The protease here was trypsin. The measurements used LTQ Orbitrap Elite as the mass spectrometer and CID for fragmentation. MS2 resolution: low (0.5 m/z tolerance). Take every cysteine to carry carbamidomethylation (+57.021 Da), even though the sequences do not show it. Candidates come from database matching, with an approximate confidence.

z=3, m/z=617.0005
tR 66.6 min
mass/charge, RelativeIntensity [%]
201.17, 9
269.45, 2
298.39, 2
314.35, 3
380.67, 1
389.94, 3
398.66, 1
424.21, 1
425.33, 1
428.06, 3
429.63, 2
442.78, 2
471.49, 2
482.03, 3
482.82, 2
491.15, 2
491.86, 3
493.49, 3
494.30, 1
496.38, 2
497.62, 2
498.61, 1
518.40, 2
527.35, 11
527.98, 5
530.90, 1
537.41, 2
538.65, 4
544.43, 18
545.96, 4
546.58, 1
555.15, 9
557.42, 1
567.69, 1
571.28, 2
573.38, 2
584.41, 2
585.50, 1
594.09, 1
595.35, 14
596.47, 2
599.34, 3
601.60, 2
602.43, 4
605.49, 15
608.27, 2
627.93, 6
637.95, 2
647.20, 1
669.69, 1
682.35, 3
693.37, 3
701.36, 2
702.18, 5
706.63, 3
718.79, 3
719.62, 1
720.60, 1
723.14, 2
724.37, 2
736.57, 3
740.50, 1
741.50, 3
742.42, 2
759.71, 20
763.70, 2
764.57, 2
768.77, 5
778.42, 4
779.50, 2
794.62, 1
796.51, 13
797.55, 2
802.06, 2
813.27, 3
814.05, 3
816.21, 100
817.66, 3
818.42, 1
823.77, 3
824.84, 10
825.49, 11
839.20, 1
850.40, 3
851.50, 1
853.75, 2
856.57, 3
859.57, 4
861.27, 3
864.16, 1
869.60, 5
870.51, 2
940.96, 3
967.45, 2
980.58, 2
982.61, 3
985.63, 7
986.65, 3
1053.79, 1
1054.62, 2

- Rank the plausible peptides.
  SIIDQALQLANSPSAHAL
How sure: 99%
Other candidates: none in contention

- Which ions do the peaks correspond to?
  {"b2+": 201.17, "b3+": 314.35, "b9++": 491.86, "b10++": 527.35, "y11++": 555.15, "y6+": 595.35, "y6+ isotope": 596.47, "y7+": 682.35, "b7+": 741.50, "y15-H2O++": 759.71, "y8-H2O+": 778.42, "y8+": 796.51, "y8+ isotope": 797.55, "y16-H2O++": 816.21, "y16++": 824.84, "b17++": 859.57, "b8+": 869.60, "b8+ isotope": 870.51, "b9+": 982.61}

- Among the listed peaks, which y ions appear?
  y6, y7, y8, y11 and y16.